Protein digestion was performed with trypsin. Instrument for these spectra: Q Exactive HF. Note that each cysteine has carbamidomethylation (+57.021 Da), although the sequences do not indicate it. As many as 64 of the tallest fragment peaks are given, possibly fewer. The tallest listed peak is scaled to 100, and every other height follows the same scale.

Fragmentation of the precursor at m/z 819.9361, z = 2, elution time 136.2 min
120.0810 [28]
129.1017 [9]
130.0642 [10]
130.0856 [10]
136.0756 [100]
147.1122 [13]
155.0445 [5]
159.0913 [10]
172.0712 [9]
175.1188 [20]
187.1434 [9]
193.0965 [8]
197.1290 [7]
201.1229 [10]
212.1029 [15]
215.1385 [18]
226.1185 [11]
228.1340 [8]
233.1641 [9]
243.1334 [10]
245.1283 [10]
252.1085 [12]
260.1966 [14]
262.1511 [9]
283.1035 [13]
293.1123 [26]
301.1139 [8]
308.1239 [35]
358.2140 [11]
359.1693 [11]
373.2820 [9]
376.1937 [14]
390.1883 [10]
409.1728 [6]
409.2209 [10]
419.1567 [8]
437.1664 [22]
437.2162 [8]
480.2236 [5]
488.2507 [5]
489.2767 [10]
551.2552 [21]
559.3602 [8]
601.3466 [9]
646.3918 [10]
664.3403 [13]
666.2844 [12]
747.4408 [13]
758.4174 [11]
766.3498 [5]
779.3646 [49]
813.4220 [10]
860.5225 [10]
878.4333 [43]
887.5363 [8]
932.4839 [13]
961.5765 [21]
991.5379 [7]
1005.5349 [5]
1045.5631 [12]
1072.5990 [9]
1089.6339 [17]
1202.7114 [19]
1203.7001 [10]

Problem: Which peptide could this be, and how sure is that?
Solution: SGYELQTLTSWLLK
Probability correct: 90%

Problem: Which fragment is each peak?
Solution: imm(Y) 136.0756; b7 779.3646; b3 308.1239; internal YE 293.1123; b4 437.1664; y8 961.5765; y10 1202.7114; internal TL 215.1385; y9 1089.6339; y2 260.1966; y6 747.4408; y1 147.1122; y5 646.3918; internal EL 243.1334; y1-NH3 130.0856; imm(W) 159.0913; y7 860.5225; y9-NH3 1072.5990; y3 373.2820; y1-H2O 129.1017; internal TL-CO 187.1434; y4 559.3602; b4-H2O 419.1567; internal TL-H2O 197.1290; a4 409.1728; internal LTSW 488.2507

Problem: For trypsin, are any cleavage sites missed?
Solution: Missed sites: 0.

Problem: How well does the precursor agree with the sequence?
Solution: From the calculated m/z, 819.9405, an error of -5.4 ppm follows.

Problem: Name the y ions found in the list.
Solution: y1, y2, y3, y4, y5, y6, y7, y8, y9 and y10.